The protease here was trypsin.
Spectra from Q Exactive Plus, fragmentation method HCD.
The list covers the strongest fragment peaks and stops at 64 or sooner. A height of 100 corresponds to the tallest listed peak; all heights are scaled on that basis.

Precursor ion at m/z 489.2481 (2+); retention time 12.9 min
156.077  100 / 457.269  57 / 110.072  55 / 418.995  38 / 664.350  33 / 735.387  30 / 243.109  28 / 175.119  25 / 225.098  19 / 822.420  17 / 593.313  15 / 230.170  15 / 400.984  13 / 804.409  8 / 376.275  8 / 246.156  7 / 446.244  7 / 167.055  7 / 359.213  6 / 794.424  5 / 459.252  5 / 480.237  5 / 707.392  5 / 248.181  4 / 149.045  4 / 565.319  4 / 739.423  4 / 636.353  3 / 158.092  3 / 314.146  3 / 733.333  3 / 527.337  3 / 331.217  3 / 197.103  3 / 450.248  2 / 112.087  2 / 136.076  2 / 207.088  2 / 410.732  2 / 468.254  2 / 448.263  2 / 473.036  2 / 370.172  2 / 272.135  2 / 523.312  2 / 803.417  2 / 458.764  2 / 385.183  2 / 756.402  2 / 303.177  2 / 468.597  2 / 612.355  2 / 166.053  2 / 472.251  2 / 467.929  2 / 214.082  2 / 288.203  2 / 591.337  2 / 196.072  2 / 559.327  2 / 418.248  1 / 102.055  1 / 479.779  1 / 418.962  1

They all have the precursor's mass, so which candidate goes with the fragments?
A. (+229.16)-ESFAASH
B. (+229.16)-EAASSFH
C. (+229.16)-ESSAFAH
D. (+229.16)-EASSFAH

(+229.16)-ESFAASH (A).

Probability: 98%
Peak assignments:
102.055  imm. E
110.072  imm. H
156.077  y1+
225.098  y2-H2O+
230.170  intact tag
243.109  y2+
314.146  y3+
331.217  a1+
359.213  b1+
385.183  y4+
418.248  a2+
446.244  b2+
565.319  a3+
593.313  b3+
636.353  a4+
664.350  b4+
707.392  a5+
735.387  b5+
794.424  a6+
804.409  b6-H2O+
822.420  b6+